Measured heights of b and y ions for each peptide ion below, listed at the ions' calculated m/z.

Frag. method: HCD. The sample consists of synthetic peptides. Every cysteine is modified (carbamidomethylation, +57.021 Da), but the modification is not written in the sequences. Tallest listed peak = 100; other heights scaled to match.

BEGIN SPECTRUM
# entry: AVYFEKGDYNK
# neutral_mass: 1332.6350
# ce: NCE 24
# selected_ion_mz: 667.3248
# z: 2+
    (147.1128,10%) <y1>
    (171.1128,18%) <b2>
    (261.1557,7%) <y2>
    (334.1761,16%) <b3>
    (424.2191,21%) <y3>
    (481.2445,5%) <b4>
    (500.7404,16%) <y8^2+>
    (539.2460,3%) <y4>
    (582.2720,100%) <y9^2+>
    (596.2675,17%) <y5>
    (610.2871,8%) <b5>
    (631.8062,14%) <y10^2+>
    (724.3624,19%) <y6>
    (738.3821,4%) <b6>
    (853.4050,25%) <y7>
    (910.4305,20%) <b8>
    (1000.4734,35%) <y8>
    (1073.4939,6%) <b9>
    (1163.5367,45%) <y9>
    (1187.5367,9%) <b10>
END SPECTRUM

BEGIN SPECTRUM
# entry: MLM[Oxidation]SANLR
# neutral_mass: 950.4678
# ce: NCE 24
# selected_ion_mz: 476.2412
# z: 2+
    (175.1190,4%) <y1>
    (245.1318,31%) <b2>
    (288.2030,2%) <y2>
    (354.1789,25%) <y6^2+>
    (392.1672,14%) <b3>
    (402.2459,6%) <y3>
    (410.7209,34%) <y7^2+>
    (473.2831,10%) <y4>
    (479.1992,2%) <b4>
    (550.2364,1%) <b5>
    (560.3151,57%) <y5>
    (707.3505,100%) <y6>
    (777.3633,1%) <b7>
    (820.4346,14%) <y7>
END SPECTRUM

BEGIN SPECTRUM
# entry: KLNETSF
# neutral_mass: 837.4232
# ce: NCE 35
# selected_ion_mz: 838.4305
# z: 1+
    (166.0863,65%) <y1>
    (242.1863,40%) <b2>
    (253.1183,71%) <y2>
    (354.1660,79%) <y3>
    (356.2292,100%) <b3>
    (485.2718,92%) <b4>
    (586.3195,77%) <b5>
    (597.2515,16%) <y5>
    (673.3515,66%) <b6>
END SPECTRUM

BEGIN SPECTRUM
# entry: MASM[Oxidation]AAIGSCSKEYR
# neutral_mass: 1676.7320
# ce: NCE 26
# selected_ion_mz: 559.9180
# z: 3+
    (175.1190,5%) <y1>
    (203.0849,26%) <b2>
    (290.1169,6%) <b3>
    (338.1823,11%) <y2>
    (465.2109,4%) <y7^2+>
    (467.2249,2%) <y3>
    (493.7216,23%) <y8^2+>
    (508.1894,2%) <b5>
    (550.2637,29%) <y9^2+>
    (585.7822,38%) <y10^2+>
    (621.3008,56%) <y11^2+>
    (670.7858,2%) <b13^2+>
    (694.8185,21%) <y12^2+>
    (738.3345,100%) <y13^2+>
    (773.8531,62%) <y14^2+>
    (842.3825,2%) <y6>
    (986.4360,11%) <y8>
    (1099.5200,2%) <y9>
    (1241.5942,2%) <y11>
END SPECTRUM

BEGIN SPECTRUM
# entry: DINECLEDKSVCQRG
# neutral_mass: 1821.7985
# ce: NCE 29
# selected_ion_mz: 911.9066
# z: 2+
    (229.1183,14%) <b2>
    (232.1404,10%) <y2>
    (343.1612,32%) <b3>
    (360.1990,10%) <y3>
    (472.2038,35%) <b4>
    (520.2296,49%) <y4>
    (619.2980,23%) <y5>
    (632.2344,17%) <b5>
    (676.3083,61%) <y11^2+>
    (706.3301,72%) <y6>
    (740.8296,36%) <y12^2+>
    (797.8511,100%) <y13^2+>
    (834.4250,60%) <y7>
    (854.3931,41%) <y14^2+>
    (874.3906,16%) <b14^2+>
    (949.4520,58%) <y8>
    (1078.4946,50%) <y9>
    (1191.5786,31%) <y10>
    (1303.5835,10%) <b11>
    (1351.6093,28%) <y11>
END SPECTRUM

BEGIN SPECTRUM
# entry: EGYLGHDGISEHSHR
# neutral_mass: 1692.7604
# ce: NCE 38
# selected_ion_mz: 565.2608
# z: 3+
    (175.1190,100%) <y1>
    (187.0713,34%) <b2>
    (268.6380,36%) <y4^2+>
    (312.1779,26%) <y2>
    (350.1347,11%) <b3>
    (376.6754,16%) <y6^2+>
    (399.2099,86%) <y3>
    (519.2416,32%) <y9^2+>
    (536.2688,74%) <y4>
    (587.7711,35%) <y10^2+>
    (616.2818,40%) <y11^2+>
    (665.3114,27%) <y5>
    (672.8238,11%) <y12^2+>
    (752.3434,75%) <y6>
    (865.4275,15%) <y7>
    (922.4490,78%) <y8>
    (1037.4760,58%) <y9>
END SPECTRUM

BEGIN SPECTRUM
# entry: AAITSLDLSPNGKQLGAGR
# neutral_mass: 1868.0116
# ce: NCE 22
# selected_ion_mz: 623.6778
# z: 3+
    (143.0815,5%) <b2>
    (175.1190,1%) <y1>
    (256.1656,11%) <b3>
    (303.1775,1%) <y3>
    (357.2133,10%) <b4>
    (360.1990,3%) <y4>
    (393.7327,1%) <y8^2+>
    (444.2453,3%) <b5>
    (473.2831,1%) <y5>
    (499.2805,10%) <y10^2+>
    (542.7965,14%) <y11^2+>
    (557.3293,3%) <b6>
    (599.3386,11%) <y12^2+>
    (601.3416,1%) <y6>
    (656.8521,36%) <y13^2+>
    (672.3563,2%) <b7>
    (698.8752,1%) <b14^2+>
    (713.3940,29%) <y14^2+>
    (755.4172,1%) <b15^2+>
    (756.9101,57%) <y15^2+>
    (785.4404,1%) <b8>
    (786.4581,1%) <y8>
    (807.4339,100%) <y16^2+>
    (863.9760,23%) <y17^2+>
    (872.4724,1%) <b9>
    (899.4945,2%) <y18^2+>
    (997.5538,2%) <y10>
    (1084.5858,1%) <y11>
END SPECTRUM

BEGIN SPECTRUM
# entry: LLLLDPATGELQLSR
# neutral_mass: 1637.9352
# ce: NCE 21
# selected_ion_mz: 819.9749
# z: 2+
    (175.1190,4%) <y1>
    (227.1754,49%) <b2>
    (262.1510,9%) <y2>
    (340.2595,81%) <b3>
    (375.2350,8%) <y3>
    (453.3435,32%) <b4>
    (503.2936,6%) <y4>
    (536.2933,21%) <y10^2+>
    (568.3705,98%) <b5>
    (593.8068,10%) <y11^2+>
    (616.3777,6%) <y5>
    (650.3488,10%) <y12^2+>
    (665.4232,2%) <b6>
    (706.8908,47%) <y13^2+>
    (736.4603,5%) <b7>
    (745.4203,3%) <y6>
    (763.4329,4%) <y14^2+>
    (802.4418,17%) <y7>
    (837.5081,7%) <b8>
    (894.5295,1%) <b9>
    (903.4894,8%) <y8>
    (974.5266,4%) <y9>
    (1023.5721,2%) <b10>
    (1071.5793,100%) <y10>
    (1136.6561,2%) <b11>
    (1186.6062,42%) <y11>
    (1264.7147,2%) <b12>
    (1299.6903,16%) <y12>
    (1377.7988,2%) <b13>
    (1412.7744,5%) <y13>
    (1464.8308,1%) <b14>
END SPECTRUM

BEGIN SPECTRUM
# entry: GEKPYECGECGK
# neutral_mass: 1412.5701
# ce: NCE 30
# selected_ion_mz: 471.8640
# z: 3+
    (147.1128,51%) <y1>
    (187.0713,34%) <b2>
    (204.1343,21%) <y2>
    (355.6335,27%) <y6^2+>
    (364.1649,58%) <y3>
    (493.2075,20%) <y4>
    (550.2290,100%) <y5>
    (575.2824,35%) <b5>
    (614.2603,52%) <y10^2+>
    (704.3250,35%) <b6>
    (710.2596,60%) <y6>
    (839.3022,10%) <y7>
END SPECTRUM

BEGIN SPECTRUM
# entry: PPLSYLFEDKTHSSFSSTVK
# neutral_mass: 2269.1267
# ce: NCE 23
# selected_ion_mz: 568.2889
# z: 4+
    (147.1128,26%) <y1>
    (195.1128,4%) <b2>
    (334.6843,6%) <y6^2+>
    (395.2289,13%) <b4>
    (403.5472,13%) <y11^3+>
    (421.7163,6%) <y8^2+>
    (441.8895,17%) <y12^3+>
    (476.9101,19%) <b12^3+>
    (505.9208,25%) <b13^3+>
    (521.2930,25%) <y5>
    (533.9265,47%) <y14^3+>
    (534.9315,23%) <b14^3+>
    (540.7697,6%) <y10^2+>
    (558.2922,65%) <b5>
    (571.6212,12%) <y15^3+>
    (604.8171,7%) <y11^2+>
    (646.3321,5%) <b11^2+>
    (662.3306,41%) <y12^2+>
    (668.3614,40%) <y6>
    (671.3763,77%) <b6>
    (692.6810,6%) <y18^3+>
    (714.8615,36%) <b12^2+>
    (725.0319,93%) <y19^3+>
    (726.8519,85%) <y13^2+>
    (755.3934,31%) <y7>
    (800.3861,100%) <y14^2+>
    (801.8936,7%) <b14^2+>
    (818.4447,17%) <b7>
    (842.4254,15%) <y8>
    (856.9282,6%) <y15^2+>
    (947.4873,5%) <b8>
    (981.9758,8%) <y17^2+>
END SPECTRUM